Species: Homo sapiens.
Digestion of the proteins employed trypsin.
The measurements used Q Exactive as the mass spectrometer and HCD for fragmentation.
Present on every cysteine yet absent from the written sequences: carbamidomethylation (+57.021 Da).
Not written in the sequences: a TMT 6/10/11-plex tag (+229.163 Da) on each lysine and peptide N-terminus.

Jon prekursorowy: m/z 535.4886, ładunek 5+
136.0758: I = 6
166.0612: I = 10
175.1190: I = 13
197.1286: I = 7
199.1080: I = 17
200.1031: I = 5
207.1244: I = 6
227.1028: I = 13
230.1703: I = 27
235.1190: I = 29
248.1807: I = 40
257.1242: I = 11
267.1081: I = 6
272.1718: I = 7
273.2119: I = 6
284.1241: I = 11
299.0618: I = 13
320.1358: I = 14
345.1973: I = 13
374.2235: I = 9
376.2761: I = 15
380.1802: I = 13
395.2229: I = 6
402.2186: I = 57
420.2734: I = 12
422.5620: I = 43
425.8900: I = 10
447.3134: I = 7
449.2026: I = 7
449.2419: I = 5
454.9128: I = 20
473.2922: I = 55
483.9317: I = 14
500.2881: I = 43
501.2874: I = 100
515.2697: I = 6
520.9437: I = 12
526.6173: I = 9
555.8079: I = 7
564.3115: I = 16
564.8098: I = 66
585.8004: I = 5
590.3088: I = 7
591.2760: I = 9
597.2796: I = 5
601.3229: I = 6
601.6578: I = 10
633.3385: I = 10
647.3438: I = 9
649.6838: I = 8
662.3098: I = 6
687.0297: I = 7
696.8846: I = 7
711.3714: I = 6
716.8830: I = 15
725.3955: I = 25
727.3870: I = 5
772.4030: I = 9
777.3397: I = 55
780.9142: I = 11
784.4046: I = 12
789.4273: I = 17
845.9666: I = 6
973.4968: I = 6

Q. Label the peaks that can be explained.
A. 136.0758: Y immonium, 175.1190: y1+, 197.1286: int. VP, 199.1080: int. PT, 200.1031: int. AQ, 227.1028: int. PE, 230.1703: whole tag, 257.1242: int. GAQ, 272.1718: y2+, 284.1241: int. PEG, 345.1973: b1+, 374.2235: a2+, 395.2229: y6++, 402.2186: b2+, 473.2922: a3+, 483.9317: y12+++, 501.2874: b3+, 526.6173: y13+++, 564.3115: y14+++, 590.3088: y9-NH3++, 649.6838: y17+++, 696.8846: y11++, 716.8830: y12-NH3++, 725.3955: y12++, 727.3870: b5+, 772.4030: y6-NH3+, 780.9142: y13-NH3++, 784.4046: b6+, 845.9666: y14++

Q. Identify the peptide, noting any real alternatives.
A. DGVPEGAQLQGPVHRNPTYRPR
ID confidence: 99%

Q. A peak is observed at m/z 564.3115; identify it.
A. The peak at m/z 564.3115 is y14+++: the last 14 residues (LQGPVHRNPTYRPR), charge 3+.